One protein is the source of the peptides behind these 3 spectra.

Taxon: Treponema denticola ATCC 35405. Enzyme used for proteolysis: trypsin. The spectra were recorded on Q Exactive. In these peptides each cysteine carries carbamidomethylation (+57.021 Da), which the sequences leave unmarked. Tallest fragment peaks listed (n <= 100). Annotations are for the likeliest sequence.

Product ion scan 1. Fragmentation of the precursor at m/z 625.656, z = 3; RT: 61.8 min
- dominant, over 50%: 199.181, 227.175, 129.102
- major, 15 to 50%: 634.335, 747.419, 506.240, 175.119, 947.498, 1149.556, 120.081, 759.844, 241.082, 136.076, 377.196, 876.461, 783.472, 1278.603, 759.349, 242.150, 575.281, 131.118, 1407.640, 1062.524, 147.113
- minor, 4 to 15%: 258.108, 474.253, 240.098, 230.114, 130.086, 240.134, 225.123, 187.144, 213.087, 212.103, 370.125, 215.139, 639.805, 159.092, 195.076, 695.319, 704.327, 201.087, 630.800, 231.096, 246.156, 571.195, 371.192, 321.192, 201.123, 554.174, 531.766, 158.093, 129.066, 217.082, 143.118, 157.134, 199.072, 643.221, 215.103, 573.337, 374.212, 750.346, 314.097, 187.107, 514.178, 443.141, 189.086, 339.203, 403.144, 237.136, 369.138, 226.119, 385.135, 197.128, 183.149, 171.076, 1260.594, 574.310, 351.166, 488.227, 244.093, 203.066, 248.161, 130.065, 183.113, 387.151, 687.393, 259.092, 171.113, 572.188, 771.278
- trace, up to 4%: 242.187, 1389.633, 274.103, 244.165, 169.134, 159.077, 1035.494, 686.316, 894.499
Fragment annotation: 175.12 y(1), 246.16 y(2), 377.20 y(3), 506.24 y(4), 634.34 y(5), 747.42 y(6), 374.21 y(6)^2+, 876.46 y(7), 947.50 y(8), 474.25 y(8)^2+, 1062.52 y(9), 531.77 y(9)^2+, 1149.56 y(10), 575.28 y(10)^2+, 1278.60 y(11), 639.81 y(11)^2+, 1407.64 y(12), 704.33 y(12)^2+, 227.18 b(2), 158.09 y(1)-17, 488.23 y(4)-18, 1260.59 y(11)-18, 630.80 y(11)-18^2+, 1389.63 y(12)-18, 695.32 y(12)-18^2+, 759.35 y(13)-18^2+, 759.84 y(13)-17^2+, 199.18 a(2), 189.09 internal-ES-28, 199.07 internal-ES-18, 201.09 internal-AE, 203.07 internal-SD, 217.08 internal-ES, 230.11 internal-QE-28, 231.10 internal-EE-28, 240.10 internal-QE-18, 241.08 internal-EE-18, 242.15 internal-IQ, 242.19 internal-LK, 258.11 internal-QE, 259.09 internal-EE, 274.10 internal-SDA, 369.14 internal-QEE-18, 371.19 internal-IQE, 387.15 internal-QEE, 403.14 internal-ESDA
Hits:
1) LLIQEESDAELKEMAR (confident, 99%)

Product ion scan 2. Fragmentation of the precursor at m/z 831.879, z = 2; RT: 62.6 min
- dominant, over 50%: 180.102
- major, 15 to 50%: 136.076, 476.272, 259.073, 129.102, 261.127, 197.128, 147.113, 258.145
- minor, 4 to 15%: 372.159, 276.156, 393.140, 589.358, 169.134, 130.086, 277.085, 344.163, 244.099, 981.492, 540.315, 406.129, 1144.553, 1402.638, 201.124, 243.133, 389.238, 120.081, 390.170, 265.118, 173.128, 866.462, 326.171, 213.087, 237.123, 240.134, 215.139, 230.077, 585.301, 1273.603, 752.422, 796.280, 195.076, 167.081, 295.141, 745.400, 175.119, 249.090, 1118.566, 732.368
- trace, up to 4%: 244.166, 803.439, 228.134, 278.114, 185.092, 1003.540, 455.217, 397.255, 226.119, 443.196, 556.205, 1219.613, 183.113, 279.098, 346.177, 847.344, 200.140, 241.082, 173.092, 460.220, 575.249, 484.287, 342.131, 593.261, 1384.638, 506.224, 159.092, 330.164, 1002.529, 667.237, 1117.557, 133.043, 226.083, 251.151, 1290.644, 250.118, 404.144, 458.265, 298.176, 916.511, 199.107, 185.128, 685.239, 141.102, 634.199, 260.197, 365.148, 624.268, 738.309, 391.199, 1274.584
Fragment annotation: 147.11 y(1), 276.16 y(2), 389.24 y(3), 476.27 y(4), 589.36 y(5), 752.42 y(6), 866.46 y(7), 981.49 y(8), 1144.55 y(9), 1273.60 y(10), 1402.64 y(11), 261.13 b(2), 390.17 b(3), 129.10 y(1)-18, 130.09 y(1)-17, 258.15 y(2)-18, 458.27 y(4)-18, 1384.64 y(11)-18, 197.13 b(2)-64, 326.17 b(3)-64, 372.16 b(3)-18, 455.22 b(4)-64, 847.34 b(7)-64, 330.16 internal-SIE, 391.20 internal-NYL, 393.14 internal-YDN, 406.13 internal-M[Oxidation]EE, 506.22 internal-DNYL, 556.21 internal-YDNY, 136.08 immonium Y
Hits:
1) LM[Oxidation]EEYDNYLSIEK (confident, 99%)

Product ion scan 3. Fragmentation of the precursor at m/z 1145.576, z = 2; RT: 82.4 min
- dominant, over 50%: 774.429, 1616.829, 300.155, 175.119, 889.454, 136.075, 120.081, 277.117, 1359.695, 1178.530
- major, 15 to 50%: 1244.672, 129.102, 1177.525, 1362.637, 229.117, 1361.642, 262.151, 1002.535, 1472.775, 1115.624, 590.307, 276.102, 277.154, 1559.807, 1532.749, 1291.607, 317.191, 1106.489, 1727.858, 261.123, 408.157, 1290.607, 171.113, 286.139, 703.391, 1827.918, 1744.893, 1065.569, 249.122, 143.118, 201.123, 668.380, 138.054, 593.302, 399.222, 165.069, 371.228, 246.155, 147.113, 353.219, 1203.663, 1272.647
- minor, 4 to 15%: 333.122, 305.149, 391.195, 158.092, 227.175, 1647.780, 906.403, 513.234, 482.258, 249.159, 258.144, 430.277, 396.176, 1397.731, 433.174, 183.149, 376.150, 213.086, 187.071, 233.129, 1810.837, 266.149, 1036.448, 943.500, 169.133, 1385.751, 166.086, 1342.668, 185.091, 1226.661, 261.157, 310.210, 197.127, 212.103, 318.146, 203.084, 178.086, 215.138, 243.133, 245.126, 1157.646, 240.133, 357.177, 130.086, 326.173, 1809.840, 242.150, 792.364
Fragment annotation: 175.12 y(1), 246.16 y(2), 317.19 y(3), 430.28 y(4), 590.31 y(5), 703.39 y(6), 774.43 y(7), 889.45 y(8), 1002.54 y(9), 1115.62 y(10), 1244.67 y(11), 1359.70 y(12), 1472.78 y(13), 1559.81 y(14), 1616.83 y(15), 1744.89 y(16), 229.12 b(2), 300.16 b(3), 399.22 b(4), 158.09 y(1)-17, 1226.66 y(11)-18, 1342.67 y(12)-17, 1727.86 y(16)-17, 1827.92 y(17)-64, 482.26 b(5)-64, 201.12 a(2), 371.23 a(4), 240.13 internal-GSL-18, 258.14 internal-GSL, 286.14 internal-DAV, 318.15 internal-AVM[Oxidation], 333.12 internal-M[Oxidation]QG, 433.17 internal-DAVM[Oxidation]
Hits:
1) LDAVM[Oxidation]QGSLDELIDALCIAAR (confident, 99%)

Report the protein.
Peptide chain release factor 1 (prfA, Q73JU6).

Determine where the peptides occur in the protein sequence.
LMEEYDNYLSIEK (44-56), LLIQEESDAELKEMAR (63-78), LDAVMQGSLDELIDALCIAAR (327-347).

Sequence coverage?
50 out of 361 residues (14%).